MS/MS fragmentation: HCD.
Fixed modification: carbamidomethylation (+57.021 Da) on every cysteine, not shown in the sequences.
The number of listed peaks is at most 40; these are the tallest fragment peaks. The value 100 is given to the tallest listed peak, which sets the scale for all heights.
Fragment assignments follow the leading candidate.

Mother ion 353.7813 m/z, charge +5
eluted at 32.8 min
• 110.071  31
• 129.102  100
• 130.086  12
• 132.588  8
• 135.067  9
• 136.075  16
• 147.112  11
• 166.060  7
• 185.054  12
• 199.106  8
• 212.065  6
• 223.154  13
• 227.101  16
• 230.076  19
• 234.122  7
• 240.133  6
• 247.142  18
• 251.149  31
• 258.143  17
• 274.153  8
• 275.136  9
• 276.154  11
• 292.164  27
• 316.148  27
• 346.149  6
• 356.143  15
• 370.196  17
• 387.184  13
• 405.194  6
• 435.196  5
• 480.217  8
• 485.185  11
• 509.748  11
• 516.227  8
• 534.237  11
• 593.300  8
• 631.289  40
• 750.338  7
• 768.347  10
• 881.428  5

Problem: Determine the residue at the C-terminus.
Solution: Lysine, symbol K.

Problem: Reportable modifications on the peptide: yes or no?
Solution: No, nothing to report.

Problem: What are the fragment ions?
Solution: 147.112 is y1+ | 276.154 is y2+ | 405.194 is y3+ | 534.237 is y4+ | 631.289 is y5+ | 316.148 is y5++ | 768.347 is y6+ | 881.428 is y7+ | 509.748 is y8++ | 292.164 is b2+ | 129.102 is y1-H2O+ | 130.086 is y1-NH3+ | 258.143 is y2-H2O+ | 387.184 is y3-H2O+ | 516.227 is y4-H2O+ | 750.338 is y6-H2O+ | 274.153 is b2-H2O+ | 275.136 is b2-NH3+ | 199.106 is int PE-CO | 223.154 is int IH-CO | 227.101 is int PE | 230.076 is int DN | 251.149 is int IH | 356.143 is int PEE | 480.217 is int DNIH | 485.185 is int PEEE | 110.071 is imm(H) | 136.075 is imm(Y)

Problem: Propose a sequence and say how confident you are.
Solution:
- KYLDNIHLHPEEEK (prob. 0.99)

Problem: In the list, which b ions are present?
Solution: b2.

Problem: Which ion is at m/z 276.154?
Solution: What appears at m/z 276.154 is y2+, namely the last 2 residues (EK), charge 1+.

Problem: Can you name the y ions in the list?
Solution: y1, y2, y3, y4, y5, y6, y7 and y8.